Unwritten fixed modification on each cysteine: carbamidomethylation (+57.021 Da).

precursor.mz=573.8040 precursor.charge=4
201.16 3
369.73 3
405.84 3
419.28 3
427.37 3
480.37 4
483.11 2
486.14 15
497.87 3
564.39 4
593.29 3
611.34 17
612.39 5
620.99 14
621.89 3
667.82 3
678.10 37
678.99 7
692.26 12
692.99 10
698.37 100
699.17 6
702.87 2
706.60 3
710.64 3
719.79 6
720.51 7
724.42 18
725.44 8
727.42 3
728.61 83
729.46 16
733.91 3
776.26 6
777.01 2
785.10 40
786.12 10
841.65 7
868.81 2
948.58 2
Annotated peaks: 405.84: y6 2+ | 564.39: y9 2+ | 620.99: y10 2+ | 678.10: y11 2+ | 728.61: y12 2+ | 486.14: y12 3+ | 785.10: y13 2+ | 841.65: y14 2+ | 698.37: y18 3+ | 201.16: b2 | 427.37: b4 | 611.34: b6 | 724.42: b7 | 692.26: y18-H2O 3+ | 593.29: b6-H2O | 612.39: b6 isotope | 725.44: b7 isotope
Leading candidate: LSPEIAIITNIDSDHLEHFK
Match confidence: firm, 99%
Mods: none
Precursor mass error: +3.1 ppm
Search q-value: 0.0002
Protein match: UDP-N-acetylmuramate--L-alanine ligase (murC, P61676)
Location: 171-190
Order taken from the database: L1-S2, P3-E4, I5-A6, D12-D14, H15-K20

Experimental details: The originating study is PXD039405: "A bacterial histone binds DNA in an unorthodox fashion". Sample details: organism: Bdellovibrio bacteriovorus; material: cells; extract: sucrose gradient top fraction (soluble cytosolic proteins); method: LTQ Orbitrap Velos, CID, 120 min stepped gradient. Digested with trypsin. The experiment used CID for fragmentation. Expect fragment mass errors of up to 0.5 m/z.